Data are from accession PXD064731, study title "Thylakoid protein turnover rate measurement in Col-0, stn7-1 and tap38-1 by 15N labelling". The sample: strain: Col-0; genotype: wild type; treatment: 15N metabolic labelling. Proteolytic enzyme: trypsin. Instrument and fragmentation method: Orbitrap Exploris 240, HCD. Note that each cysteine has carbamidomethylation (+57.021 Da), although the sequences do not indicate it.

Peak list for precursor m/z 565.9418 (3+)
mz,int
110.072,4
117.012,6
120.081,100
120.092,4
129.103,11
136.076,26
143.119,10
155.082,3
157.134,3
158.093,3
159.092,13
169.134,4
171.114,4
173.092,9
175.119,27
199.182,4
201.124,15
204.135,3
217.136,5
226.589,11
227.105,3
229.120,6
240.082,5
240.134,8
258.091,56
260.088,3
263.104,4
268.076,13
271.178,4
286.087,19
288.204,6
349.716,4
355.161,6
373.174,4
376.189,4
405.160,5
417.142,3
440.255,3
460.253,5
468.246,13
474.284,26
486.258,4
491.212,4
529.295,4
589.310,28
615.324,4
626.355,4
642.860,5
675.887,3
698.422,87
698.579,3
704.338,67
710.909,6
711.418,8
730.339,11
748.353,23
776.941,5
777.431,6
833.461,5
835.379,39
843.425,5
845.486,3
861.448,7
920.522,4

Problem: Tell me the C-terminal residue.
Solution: R (arginine).

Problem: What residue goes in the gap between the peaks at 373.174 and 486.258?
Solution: The gap equals 113.084 and corresponds to leucine or isoleucine (L/I), which has a residue mass of 113.084.

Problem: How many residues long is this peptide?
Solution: It contains 13 residues.

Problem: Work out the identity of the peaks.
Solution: y1 +R 175.12, y2 +L 288.20, y3 +W 474.28, y4 +D 589.31, y5 +D 704.34, y6 +M 835.38, b3 +EKD 373.17, b4 +L 486.26, b6 +FD 748.35, y1-17 158.09, y2-17 271.18, b2-18 240.13, b3-18 355.16, b4-18 468.25, b6-18 730.34, b7-18 843.43, DL-28 internal 201.12, DL internal 229.12, FD internal 263.10, DLF internal 376.19, DDW internal 417.14, DLFD internal 491.21, F immonium 120.08, W immonium 159.09

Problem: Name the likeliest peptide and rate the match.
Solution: EKDLFDIMDDWLR (very strong)